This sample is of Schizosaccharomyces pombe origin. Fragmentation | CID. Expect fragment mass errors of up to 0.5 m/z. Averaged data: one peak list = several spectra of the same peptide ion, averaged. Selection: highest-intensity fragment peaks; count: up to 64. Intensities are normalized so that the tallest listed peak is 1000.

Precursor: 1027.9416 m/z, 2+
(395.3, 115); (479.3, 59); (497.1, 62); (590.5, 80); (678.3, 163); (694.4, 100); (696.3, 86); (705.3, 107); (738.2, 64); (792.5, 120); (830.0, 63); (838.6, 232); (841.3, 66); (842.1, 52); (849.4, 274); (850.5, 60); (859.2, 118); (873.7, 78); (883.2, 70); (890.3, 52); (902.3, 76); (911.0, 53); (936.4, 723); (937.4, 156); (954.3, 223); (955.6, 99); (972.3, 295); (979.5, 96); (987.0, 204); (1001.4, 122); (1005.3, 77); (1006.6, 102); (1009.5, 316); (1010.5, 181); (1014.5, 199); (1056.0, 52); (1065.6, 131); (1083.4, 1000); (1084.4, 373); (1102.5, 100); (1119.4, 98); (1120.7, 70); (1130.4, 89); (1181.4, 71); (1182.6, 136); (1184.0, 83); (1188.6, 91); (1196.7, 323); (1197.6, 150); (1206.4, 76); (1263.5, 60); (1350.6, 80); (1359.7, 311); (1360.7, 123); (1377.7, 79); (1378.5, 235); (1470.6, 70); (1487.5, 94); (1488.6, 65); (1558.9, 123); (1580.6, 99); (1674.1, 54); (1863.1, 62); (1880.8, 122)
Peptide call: FSM(ox)DAQYIFSGSDDSNVR
Reliability: 99%
Mods: oxidation on M3
Elemental formula: C87H127N23O33S
Backbone bonds with an ion: 13 of 17
Protein's organism: Schizosaccharomyces pombe
Order taken from the database: F1-S2, M3-D4, S15-V17
Peak labels:
479.3: b(4)-H2O
497.1: b(4)
590.5: y(5)
678.3: b(6)-H2O
696.3: b(6)
705.3: y(6)
792.5: y(7)
841.3: b(7)-H2O
849.4: y(8)
850.5: y(8) 13C
859.2: b(7)
911.0: y(16) 2+
936.4: y(9)
937.4: y(9) 13C
954.3: b(8)-H2O or y(17) 2+
955.6: b(8)-NH3
972.3: b(8)
1065.6: y(10)-H2O
1083.4: y(10)
1084.4: y(10) 13C
1102.5: b(9)-NH3
1119.4: b(9)
1188.6: b(10)-H2O
1196.7: y(11)
1197.6: y(11) 13C
1206.4: b(10)
1263.5: b(11)
1350.6: b(12)
1359.7: y(12)
1360.7: y(12) 13C
1470.6: y(13)-NH3
1487.5: y(13)
1488.6: y(13) 13C
1558.9: y(14)
1580.6: b(14)
1880.8: b(17)